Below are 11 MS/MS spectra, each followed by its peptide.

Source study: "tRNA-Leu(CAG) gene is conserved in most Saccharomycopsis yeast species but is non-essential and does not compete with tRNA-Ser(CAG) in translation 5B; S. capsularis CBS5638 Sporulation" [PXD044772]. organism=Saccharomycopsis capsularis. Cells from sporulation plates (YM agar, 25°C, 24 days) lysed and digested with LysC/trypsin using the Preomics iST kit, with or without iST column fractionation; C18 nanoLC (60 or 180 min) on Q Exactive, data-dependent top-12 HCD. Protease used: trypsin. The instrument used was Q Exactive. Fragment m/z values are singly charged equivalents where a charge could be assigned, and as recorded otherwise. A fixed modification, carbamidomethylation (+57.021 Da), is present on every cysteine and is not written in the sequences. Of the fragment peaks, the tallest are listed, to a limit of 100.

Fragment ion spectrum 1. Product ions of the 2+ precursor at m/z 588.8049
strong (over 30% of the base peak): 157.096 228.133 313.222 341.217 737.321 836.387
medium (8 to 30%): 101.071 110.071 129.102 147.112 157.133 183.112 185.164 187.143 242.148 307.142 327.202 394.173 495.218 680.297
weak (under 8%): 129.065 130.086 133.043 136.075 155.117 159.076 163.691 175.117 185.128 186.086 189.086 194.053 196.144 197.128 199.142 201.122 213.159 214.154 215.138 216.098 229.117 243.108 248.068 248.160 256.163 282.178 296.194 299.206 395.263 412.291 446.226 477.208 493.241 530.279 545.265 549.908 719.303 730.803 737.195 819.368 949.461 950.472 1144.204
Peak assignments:
* 147.112 = y1+
* 307.142 = y2+
* 394.173 = y3+
* 495.218 = y4+
* 680.297 = y6+
* 737.321 = y7+
* 836.387 = y8+
* 157.096 = b2+
* 228.133 = b3+
* 341.217 = b4+
* 130.086 = y1-NH3+
* 477.208 = y4-H2O+
* 819.368 = y8-NH3+
* 129.102 = a2+
* 313.222 = a4+
* 129.065 = internal GA
* 157.133 = internal AI-CO
* 185.128 = internal AI
* 185.164 = internal IV-CO
* 186.086 = internal GQ
* 189.086 = internal TS
* 213.159 = internal IV
* 242.148 = internal GAI
* 243.108 = internal GGQ
* 248.068 = internal SC
* 327.202 = internal IVGG
* 101.071 = Q immonium
* 133.043 = C(cam) immonium
Call: VGAIVGGQTSCK
Match probability: 0.99
Modifications: only the fixed ones | Neutral mass: 1175.595 Da

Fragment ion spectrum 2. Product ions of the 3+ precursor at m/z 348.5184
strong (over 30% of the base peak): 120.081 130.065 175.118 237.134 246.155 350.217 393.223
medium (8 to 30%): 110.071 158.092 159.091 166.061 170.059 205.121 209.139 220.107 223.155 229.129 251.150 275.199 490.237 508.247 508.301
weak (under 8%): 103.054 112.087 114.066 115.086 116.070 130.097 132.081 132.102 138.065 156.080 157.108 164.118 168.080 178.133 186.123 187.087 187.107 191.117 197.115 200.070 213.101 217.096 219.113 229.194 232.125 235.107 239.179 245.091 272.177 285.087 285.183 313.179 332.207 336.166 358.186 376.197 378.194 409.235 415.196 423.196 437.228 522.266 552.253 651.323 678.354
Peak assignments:
* 175.118 = y1+
* 246.155 = y2+
* 393.223 = y3+
* 197.115 = y3++
* 508.247 = y4+
* 237.134 = b2+
* 350.217 = b3+
* 651.323 = b5+
* 157.108 = y1-H2O+
* 158.092 = y1-NH3+
* 229.129 = y2-NH3+
* 376.197 = y3-NH3+
* 490.237 = y4-H2O+
* 332.207 = b3-H2O+
* 209.139 = a2+
* 191.117 = internal FA-CO
* 219.113 = internal FA
* 223.155 = internal HI-CO
* 251.150 = internal HI
* 415.196 = internal IWD
* 437.228 = internal HIW
* 552.253 = internal HIWD
* 110.071 = H immonium
* 112.087 = R-NH3 immonium
* 120.081 = F immonium
* 159.091 = W immonium
Call: VHIWDFAR
Match probability: 0.99
Modifications: none | Neutral mass: 1042.533 Da

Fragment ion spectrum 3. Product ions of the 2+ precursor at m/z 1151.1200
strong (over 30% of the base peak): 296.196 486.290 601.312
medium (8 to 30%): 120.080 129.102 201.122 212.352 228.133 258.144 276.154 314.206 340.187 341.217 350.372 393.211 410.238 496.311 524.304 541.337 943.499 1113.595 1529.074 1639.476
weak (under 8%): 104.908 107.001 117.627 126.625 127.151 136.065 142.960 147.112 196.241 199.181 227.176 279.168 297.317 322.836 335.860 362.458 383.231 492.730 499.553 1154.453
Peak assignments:
* 147.112 = y1+
* 276.154 = y2+
* 486.290 = y4+
* 601.312 = y5+
* 943.499 = y8+
* 201.122 = b2+
* 314.206 = b3+
* 541.337 = b5+
* 129.102 = y1-H2O+
* 258.144 = y2-H2O+
* 296.196 = b3-H2O+
* 524.304 = b5-NH3+
* 199.181 = internal IL-CO
* 227.176 = internal IL
* 228.133 = internal LN
* 340.187 = internal PIE
* 341.217 = internal ILN
* 120.080 = F immonium
Call: LSILNLSDNAFGLQTIDPIEK
Match probability: 0.90
Modifications: none | Neutral mass: 2300.225 Da

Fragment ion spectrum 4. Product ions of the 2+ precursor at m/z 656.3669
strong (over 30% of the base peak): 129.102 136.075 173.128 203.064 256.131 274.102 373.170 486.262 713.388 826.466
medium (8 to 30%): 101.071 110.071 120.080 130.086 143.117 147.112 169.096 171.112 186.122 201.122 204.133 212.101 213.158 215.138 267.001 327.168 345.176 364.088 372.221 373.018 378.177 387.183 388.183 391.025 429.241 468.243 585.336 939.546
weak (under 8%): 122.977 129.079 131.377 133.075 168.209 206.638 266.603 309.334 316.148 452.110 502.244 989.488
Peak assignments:
* 147.112 = y1+
* 204.133 = y2+
* 372.221 = y4+
* 429.241 = y5+
* 585.336 = y7+
* 713.388 = y9+
* 939.546 = y11+
* 203.064 = b2+
* 274.102 = b3+
* 373.170 = b4+
* 486.262 = b5+
* 826.466 = b9+
* 129.102 = y1-H2O+
* 130.086 = y1-NH3+
* 186.122 = y2-H2O+
* 468.243 = b5-H2O+
* 345.176 = a4+
* 143.117 = internal AV-CO
* 169.096 = internal PA
* 171.112 = internal AV
* 212.101 = internal GGP
* 213.158 = internal VL
Call: SDAVLLGAVGGPAGK
Match probability: 0.99
Modifications: none | Neutral mass: 1310.719 Da

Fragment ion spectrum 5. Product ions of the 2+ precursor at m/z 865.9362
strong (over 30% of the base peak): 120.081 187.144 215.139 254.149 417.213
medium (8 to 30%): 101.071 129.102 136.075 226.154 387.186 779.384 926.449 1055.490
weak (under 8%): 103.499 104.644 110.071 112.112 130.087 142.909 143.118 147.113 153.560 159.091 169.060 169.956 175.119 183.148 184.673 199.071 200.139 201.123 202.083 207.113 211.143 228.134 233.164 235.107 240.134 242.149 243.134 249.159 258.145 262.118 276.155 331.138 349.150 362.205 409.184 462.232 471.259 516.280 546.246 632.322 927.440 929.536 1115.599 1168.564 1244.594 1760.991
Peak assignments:
* 147.113 = y1+
* 276.155 = y2+
* 632.322 = y5+
* 779.384 = y6+
* 926.449 = y7+
* 1055.490 = y8+
* 1168.564 = y9+
* 215.139 = b2+
* 362.205 = b3+
* 129.102 = y1-H2O+
* 130.087 = y1-NH3+
* 258.145 = y2-H2O+
* 387.186 = y3-H2O+
* 546.246 = b5-NH3+
* 187.144 = a2+
* 200.139 = internal NL-CO
* 202.083 = internal SN
* 207.113 = internal FS-CO
* 228.134 = internal NL
* 235.107 = internal FS
* 243.134 = internal LE
* 262.118 = internal FN
* 331.138 = internal FSN-H2O
* 349.150 = internal FSN
* 409.184 = internal FFN
* 462.232 = internal IFSN
* 120.081 = F immonium
Call: TIFSNLEFFNLEEK
Match probability: 0.99
Modifications: none | Neutral mass: 1729.858 Da

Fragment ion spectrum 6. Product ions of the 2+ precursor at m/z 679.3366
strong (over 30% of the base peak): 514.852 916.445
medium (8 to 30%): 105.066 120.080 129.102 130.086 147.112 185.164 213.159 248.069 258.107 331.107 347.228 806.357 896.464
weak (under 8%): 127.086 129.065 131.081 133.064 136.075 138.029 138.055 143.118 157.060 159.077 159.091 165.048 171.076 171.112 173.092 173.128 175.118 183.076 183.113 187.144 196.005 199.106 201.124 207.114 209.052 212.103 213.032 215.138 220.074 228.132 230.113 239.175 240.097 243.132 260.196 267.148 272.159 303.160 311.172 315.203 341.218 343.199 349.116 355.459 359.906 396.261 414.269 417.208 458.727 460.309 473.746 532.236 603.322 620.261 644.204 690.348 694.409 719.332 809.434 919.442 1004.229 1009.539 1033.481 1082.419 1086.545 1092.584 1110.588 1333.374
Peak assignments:
* 147.112 = y1+
* 260.196 = y2+
* 347.228 = y3+
* 460.309 = y4+
* 694.409 = y6+
* 809.434 = y7+
* 896.464 = y8+
* 1009.539 = y9+
* 1110.588 = y10+
* 248.069 = b2+
* 349.116 = b3+
* 129.102 = y1-H2O+
* 130.086 = y1-NH3+
* 1092.584 = y10-H2O+
* 331.107 = b3-H2O+
* 220.074 = a2+
* 120.080 = F immonium
Call: SCTLSDSFISIK
Match probability: 0.99
Modifications: only the fixed ones | Neutral mass: 1356.659 Da

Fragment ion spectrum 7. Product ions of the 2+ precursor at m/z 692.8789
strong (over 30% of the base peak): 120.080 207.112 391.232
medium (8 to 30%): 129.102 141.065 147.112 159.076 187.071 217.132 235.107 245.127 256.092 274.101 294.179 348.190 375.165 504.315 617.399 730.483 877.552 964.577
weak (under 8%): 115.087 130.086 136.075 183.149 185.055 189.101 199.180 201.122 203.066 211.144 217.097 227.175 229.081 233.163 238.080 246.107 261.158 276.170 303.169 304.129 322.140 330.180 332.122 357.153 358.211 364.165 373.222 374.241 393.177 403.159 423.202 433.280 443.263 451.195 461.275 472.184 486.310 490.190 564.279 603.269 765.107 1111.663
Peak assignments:
* 147.112 = y1+
* 294.179 = y2+
* 391.232 = y3+
* 504.315 = y4+
* 617.399 = y5+
* 730.483 = y6+
* 877.552 = y7+
* 964.577 = y8+
* 187.071 = b2+
* 274.101 = b3+
* 129.102 = y1-H2O+
* 130.086 = y1-NH3+
* 276.170 = y2-H2O+
* 373.222 = y3-H2O+
* 256.092 = b3-H2O+
* 403.159 = b4-H2O+
* 490.190 = b5-H2O+
* 159.076 = a2+
* 246.107 = a3+
* 183.149 = internal LP-CO
* 185.055 = internal DS-H2O
* 199.180 = internal LL-CO
* 203.066 = internal DS
* 207.112 = internal SF-CO
* 211.144 = internal LP
* 217.097 = internal SF-H2O
* 217.132 = internal PF-CO
* 227.175 = internal LL
* 233.163 = internal FL-CO
* 235.107 = internal SF
* 245.127 = internal PF
* 261.158 = internal FL
* 304.129 = internal SFS-H2O
* 322.140 = internal SFS
* 330.180 = internal SFL-H2O
* 348.190 = internal SFL
* 358.211 = internal LPF
* 374.241 = internal FLL
* 461.275 = internal SFLL
* 120.080 = F immonium
Call: ADSFSFLLLPFK
Match probability: 0.99
Modifications: none | Neutral mass: 1383.743 Da

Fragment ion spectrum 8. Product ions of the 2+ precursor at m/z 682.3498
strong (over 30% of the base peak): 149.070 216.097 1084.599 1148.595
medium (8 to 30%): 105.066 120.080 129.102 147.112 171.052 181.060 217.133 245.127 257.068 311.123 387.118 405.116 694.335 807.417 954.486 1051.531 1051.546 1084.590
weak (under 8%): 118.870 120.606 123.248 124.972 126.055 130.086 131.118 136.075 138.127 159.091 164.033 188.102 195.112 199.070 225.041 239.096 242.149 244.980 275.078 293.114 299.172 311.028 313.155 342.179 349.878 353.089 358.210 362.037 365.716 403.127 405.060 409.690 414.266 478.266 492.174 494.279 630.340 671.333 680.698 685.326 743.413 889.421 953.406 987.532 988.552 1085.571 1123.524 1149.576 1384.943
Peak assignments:
* 147.112 = y1+
* 478.266 = y4+
* 694.335 = y6+
* 807.417 = y7+
* 954.486 = y8+
* 1051.546 = y9+
* 1148.595 = y10+
* 216.097 = b2+
* 313.155 = b3+
* 129.102 = y1-H2O+
* 130.086 = y1-NH3+
* 414.266 = y4-CH4SO+
* 630.340 = y6-CH4SO+
* 1084.599 = y10-CH4SO+
* 199.070 = b2-NH3+
* 188.102 = a2+
* 342.179 = internal PPF
* 358.210 = internal PFL
* 671.333 = internal PPFLTD
* 120.080 = F immonium
Call: SQPPFLTDM[Oxidation]AIK
Match probability: 0.99
Modifications: oxidation on M9 | Neutral mass: 1362.685 Da

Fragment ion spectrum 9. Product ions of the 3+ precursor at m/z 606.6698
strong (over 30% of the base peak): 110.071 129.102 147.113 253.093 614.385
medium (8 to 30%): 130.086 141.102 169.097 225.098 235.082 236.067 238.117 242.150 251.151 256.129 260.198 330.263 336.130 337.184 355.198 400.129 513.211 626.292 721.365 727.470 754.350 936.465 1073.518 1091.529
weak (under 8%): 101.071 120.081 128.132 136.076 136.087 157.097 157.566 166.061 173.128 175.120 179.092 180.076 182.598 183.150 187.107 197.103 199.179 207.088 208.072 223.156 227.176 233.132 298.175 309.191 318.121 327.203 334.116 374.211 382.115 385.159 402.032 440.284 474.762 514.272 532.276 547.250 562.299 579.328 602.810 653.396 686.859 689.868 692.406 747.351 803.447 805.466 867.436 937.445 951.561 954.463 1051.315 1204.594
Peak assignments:
* 147.113 = y1+
* 260.198 = y2+
* 614.385 = y6+
* 727.470 = y7+
* 951.561 = y9+
* 653.396 = y12++
* 253.093 = b2+
* 400.129 = b3+
* 513.211 = b4+
* 626.292 = b5+
* 754.350 = b6+
* 867.436 = b7+
* 954.463 = b8+
* 1091.529 = b9+
* 602.810 = b10++
* 686.859 = b12++
* 129.102 = y1-H2O+
* 130.086 = y1-NH3+
* 235.082 = b2-H2O+
* 336.130 = b3-CH4SO+
* 382.115 = b3-H2O+
* 562.299 = b5-CH4SO+
* 936.465 = b8-H2O+
* 937.445 = b8-NH3+
* 1073.518 = b9-H2O+
* 721.365 = b13-H2O++
* 225.098 = a2+
* 141.102 = internal PA-CO
* 169.097 = internal PA
* 187.107 = internal SV
* 199.179 = internal LL-CO
* 223.156 = internal HL-CO
* 227.176 = internal LL
* 238.117 = internal PAS-H2O
* 242.150 = internal LQ
* 251.151 = internal HL
* 256.129 = internal PAS
* 355.198 = internal PASV
* 374.211 = internal M[Oxidation]LL
* 101.071 = Q immonium
* 110.071 = H immonium
Call: DHM[Oxidation]LLQLSHLPASVLK
Match probability: 0.99
Modifications: oxidation on M3 | Neutral mass: 1816.988 Da

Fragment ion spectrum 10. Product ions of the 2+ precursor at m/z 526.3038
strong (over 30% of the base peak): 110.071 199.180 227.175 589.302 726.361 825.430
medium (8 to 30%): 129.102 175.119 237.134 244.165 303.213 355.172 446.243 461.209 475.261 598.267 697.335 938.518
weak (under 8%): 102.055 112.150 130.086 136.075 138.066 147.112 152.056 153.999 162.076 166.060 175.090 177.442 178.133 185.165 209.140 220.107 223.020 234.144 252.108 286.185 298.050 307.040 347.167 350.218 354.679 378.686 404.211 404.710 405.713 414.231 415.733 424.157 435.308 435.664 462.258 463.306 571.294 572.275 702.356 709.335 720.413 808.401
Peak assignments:
* 147.112 = y1+
* 303.213 = y2+
* 475.261 = y4+
* 589.302 = y5+
* 726.361 = y6+
* 825.430 = y7+
* 938.518 = y8+
* 227.175 = b2+
* 463.306 = b4+
* 129.102 = y1-H2O+
* 130.086 = y1-NH3+
* 286.185 = y2-NH3+
* 571.294 = y5-H2O+
* 572.275 = y5-NH3+
* 709.335 = y6-NH3+
* 354.679 = y6-H2O++
* 355.172 = y6-NH3++
* 808.401 = y7-NH3+
* 404.211 = y7-H2O++
* 404.710 = y7-NH3++
* 199.180 = a2+
* 435.308 = a4+
* 209.140 = internal VH-CO
* 237.134 = internal VH
* 252.108 = internal HN
* 350.218 = internal IVH
* 424.157 = internal HNGD
* 110.071 = H immonium
Call: IIVHNGDRK
Match probability: 0.99
Modifications: none | Neutral mass: 1050.593 Da

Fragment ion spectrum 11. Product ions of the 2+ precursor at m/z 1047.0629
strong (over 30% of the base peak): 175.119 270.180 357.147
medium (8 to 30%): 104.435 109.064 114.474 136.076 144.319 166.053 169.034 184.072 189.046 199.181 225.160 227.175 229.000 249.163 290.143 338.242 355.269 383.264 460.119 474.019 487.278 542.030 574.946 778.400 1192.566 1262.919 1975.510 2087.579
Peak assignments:
* 175.119 = y1+
* 290.143 = y2+
* 778.400 = y6+
* 1192.566 = y10+
* 270.180 = b3+
* 383.264 = b4+
* 355.269 = a4+
* 227.175 = internal LI
* 136.076 = Y immonium
Call: LGVLIYELGELDDLFIDR
Match probability: 0.90
Modifications: none | Neutral mass: 2092.111 Da